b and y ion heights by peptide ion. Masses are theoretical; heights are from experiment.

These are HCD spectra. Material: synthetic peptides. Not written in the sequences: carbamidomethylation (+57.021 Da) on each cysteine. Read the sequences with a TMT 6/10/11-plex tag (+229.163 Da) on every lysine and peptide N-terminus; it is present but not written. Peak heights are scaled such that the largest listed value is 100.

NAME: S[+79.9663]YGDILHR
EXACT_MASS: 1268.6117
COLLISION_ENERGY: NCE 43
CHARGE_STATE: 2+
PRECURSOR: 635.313
m/z: 175.119 | I: 100 (y1)
m/z: 312.178 | I: 17 (y2)
m/z: 397.169 | I: 7 (b1)
m/z: 425.262 | I: 9 (y3)
m/z: 538.346 | I: 58 (y4)
m/z: 560.232 | I: 2 (b2)
m/z: 710.394 | I: 8 (y6)
m/z: 732.280 | I: 15 (b4)
m/z: 845.364 | I: 3 (b5)
m/z: 873.458 | I: 6 (y7)
$$$$

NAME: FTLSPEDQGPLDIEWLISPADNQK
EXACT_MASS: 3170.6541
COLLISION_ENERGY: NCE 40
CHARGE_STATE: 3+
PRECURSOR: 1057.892
m/z: 376.276 | I: 44 (y1)
m/z: 377.239 | I: 12 (b1)
m/z: 451.251 | I: 6 (y6^2+)
m/z: 478.286 | I: 22 (b2)
m/z: 494.767 | I: 2 (y7^2+)
m/z: 504.334 | I: 19 (y2)
m/z: 591.370 | I: 43 (b3)
m/z: 618.377 | I: 43 (y3)
m/z: 678.402 | I: 100 (b4)
m/z: 733.404 | I: 17 (y4)
m/z: 804.441 | I: 10 (y5)
m/z: 901.494 | I: 75 (y6)
m/z: 904.498 | I: 28 (b6)
m/z: 988.526 | I: 63 (y7)
m/z: 1019.525 | I: 60 (b7)
m/z: 1101.610 | I: 31 (y8)
m/z: 1147.583 | I: 52 (b8)
m/z: 1204.605 | I: 51 (b9)
m/z: 1214.694 | I: 10 (y9)
m/z: 1400.774 | I: 7 (y10)
m/z: 1414.742 | I: 5 (b11)
m/z: 1529.769 | I: 15 (b12)
m/z: 1642.900 | I: 4 (y12)
m/z: 1771.895 | I: 6 (b14)
$$$$

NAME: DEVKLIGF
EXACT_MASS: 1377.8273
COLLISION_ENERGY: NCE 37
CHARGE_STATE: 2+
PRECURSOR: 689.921
m/z: 166.086 | I: 2 (y1)
m/z: 223.108 | I: 2 (y2)
m/z: 336.192 | I: 1 (y3)
m/z: 345.197 | I: 21 (b1)
m/z: 465.787 | I: 54 (b4^2+)
m/z: 474.240 | I: 31 (b2)
m/z: 522.329 | I: 100 (b5^2+)
m/z: 573.308 | I: 26 (b3)
m/z: 578.871 | I: 67 (b6^2+)
m/z: 607.381 | I: 24 (b7^2+)
m/z: 806.534 | I: 15 (y5)
m/z: 905.602 | I: 10 (y6)
m/z: 930.566 | I: 5 (b4)
m/z: 1034.645 | I: 11 (y7)
m/z: 1043.650 | I: 3 (b5)
$$$$

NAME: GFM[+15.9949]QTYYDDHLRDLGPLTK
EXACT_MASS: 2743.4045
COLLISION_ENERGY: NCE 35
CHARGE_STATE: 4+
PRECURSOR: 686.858
m/z: 287.192 | I: 4 (b1)
m/z: 344.234 | I: 11 (y4^2+)
m/z: 376.276 | I: 100 (y1)
m/z: 434.260 | I: 46 (b2)
m/z: 460.284 | I: 4 (y10^3+)
m/z: 477.323 | I: 82 (y2)
m/z: 536.968 | I: 4 (y12^3+)
m/z: 564.851 | I: 7 (y8^2+)
m/z: 581.295 | I: 46 (b3)
m/z: 590.407 | I: 29 (y3)
m/z: 591.323 | I: 7 (y13^3+)
m/z: 621.393 | I: 21 (y9^2+)
m/z: 689.922 | I: 68 (y10^2+)
m/z: 709.354 | I: 21 (b4)
m/z: 744.482 | I: 32 (y5)
m/z: 747.435 | I: 43 (y11^2+)
m/z: 752.324 | I: 7 (b10^2+)
m/z: 804.949 | I: 46 (y12^2+)
m/z: 810.402 | I: 25 (b5)
m/z: 857.566 | I: 11 (y6)
m/z: 886.481 | I: 79 (y13^2+)
m/z: 968.012 | I: 36 (y14^2+)
m/z: 972.593 | I: 7 (y7)
m/z: 1018.536 | I: 11 (y15^2+)
m/z: 1029.483 | I: 14 (b15^2+)
$$$$

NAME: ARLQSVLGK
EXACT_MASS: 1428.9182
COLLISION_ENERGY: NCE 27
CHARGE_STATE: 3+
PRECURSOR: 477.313
m/z: 229.158 | I: 9 (b2^2+)
m/z: 273.694 | I: 8 (y3^2+)
m/z: 349.729 | I: 7 (b4^2+)
m/z: 376.276 | I: 14 (y1)
m/z: 393.245 | I: 26 (b5^2+)
m/z: 433.297 | I: 100 (y2)
m/z: 442.779 | I: 40 (b6^2+)
m/z: 499.321 | I: 47 (b7^2+)
m/z: 527.832 | I: 10 (b8^2+)
m/z: 546.381 | I: 88 (y3)
m/z: 645.450 | I: 14 (y4)
m/z: 732.482 | I: 10 (y5)
m/z: 884.552 | I: 5 (b6)
$$$$

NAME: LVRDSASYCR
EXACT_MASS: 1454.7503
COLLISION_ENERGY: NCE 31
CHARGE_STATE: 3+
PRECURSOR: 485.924
m/z: 175.119 | I: 80 (y1)
m/z: 293.126 | I: 9 (y4^2+)
m/z: 299.716 | I: 38 (b3^2+)
m/z: 335.150 | I: 15 (y2)
m/z: 343.254 | I: 29 (b1)
m/z: 357.229 | I: 88 (b4^2+)
m/z: 400.745 | I: 13 (b5^2+)
m/z: 436.264 | I: 12 (b6^2+)
m/z: 442.323 | I: 32 (b2)
m/z: 479.780 | I: 49 (b7^2+)
m/z: 498.213 | I: 34 (y3)
m/z: 557.259 | I: 16 (y9^2+)
m/z: 561.311 | I: 88 (b8^2+)
m/z: 585.245 | I: 100 (y4)
m/z: 641.327 | I: 57 (b9^2+)
m/z: 656.282 | I: 44 (y5)
m/z: 743.314 | I: 71 (y6)
m/z: 858.341 | I: 39 (y7)
m/z: 958.552 | I: 9 (b7)
m/z: 1121.615 | I: 5 (b8)
$$$$

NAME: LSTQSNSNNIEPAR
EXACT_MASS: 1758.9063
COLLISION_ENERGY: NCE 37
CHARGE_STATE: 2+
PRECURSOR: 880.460
m/z: 175.119 | I: 42 (y1)
m/z: 246.156 | I: 2 (y2)
m/z: 343.209 | I: 100 (y3)
m/z: 343.254 | I: 49 (b1)
m/z: 430.286 | I: 28 (b2)
m/z: 472.251 | I: 13 (y4)
m/z: 531.334 | I: 16 (b3)
m/z: 585.336 | I: 8 (y5)
m/z: 659.393 | I: 26 (b4)
m/z: 699.378 | I: 8 (y6)
m/z: 746.425 | I: 14 (b5)
m/z: 813.421 | I: 7 (y7)
m/z: 860.468 | I: 15 (b6)
m/z: 900.453 | I: 10 (y8)
m/z: 947.500 | I: 9 (b7)
m/z: 1014.496 | I: 10 (y9)
m/z: 1061.542 | I: 11 (b8)
m/z: 1101.528 | I: 19 (y10)
m/z: 1175.585 | I: 25 (b9)
m/z: 1229.587 | I: 11 (y11)
m/z: 1288.669 | I: 10 (b10)
m/z: 1330.635 | I: 14 (y12)
m/z: 1417.667 | I: 54 (y13)
m/z: 1514.765 | I: 1 (b12)
m/z: 1585.802 | I: 9 (b13)
$$$$

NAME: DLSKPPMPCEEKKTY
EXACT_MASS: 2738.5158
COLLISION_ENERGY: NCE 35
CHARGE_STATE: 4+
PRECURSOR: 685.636
m/z: 182.081 | I: 4 (y1)
m/z: 345.197 | I: 50 (b1)
m/z: 419.248 | I: 2 (y6^3+)
m/z: 451.789 | I: 100 (b4^2+)
m/z: 458.281 | I: 17 (b2)
m/z: 499.326 | I: 18 (y4^2+)
m/z: 500.316 | I: 30 (b5^2+)
m/z: 504.943 | I: 3 (y8^3+)
m/z: 545.313 | I: 17 (b3)
m/z: 548.842 | I: 5 (b6^2+)
m/z: 563.847 | I: 12 (y5^2+)
m/z: 613.325 | I: 12 (y11^3+)
m/z: 614.362 | I: 68 (b7^2+)
m/z: 628.369 | I: 5 (y6^2+)
m/z: 640.387 | I: 18 (y3)
m/z: 662.889 | I: 4 (b8^2+)
m/z: 700.719 | I: 5 (b12^3+)
m/z: 708.384 | I: 5 (y7^2+)
m/z: 732.411 | I: 4 (y12^3+)
m/z: 742.904 | I: 4 (b9^2+)
m/z: 756.910 | I: 65 (y8^2+)
m/z: 761.421 | I: 8 (y13^3+)
m/z: 799.116 | I: 11 (y14^3+)
m/z: 822.430 | I: 5 (y9^2+)
m/z: 870.957 | I: 18 (y10^2+)
m/z: 871.947 | I: 10 (b11^2+)
m/z: 902.571 | I: 13 (b4)
m/z: 919.483 | I: 43 (y11^2+)
m/z: 997.645 | I: 4 (y4)
m/z: 1227.717 | I: 4 (b7)
m/z: 1512.813 | I: 7 (y8)
$$$$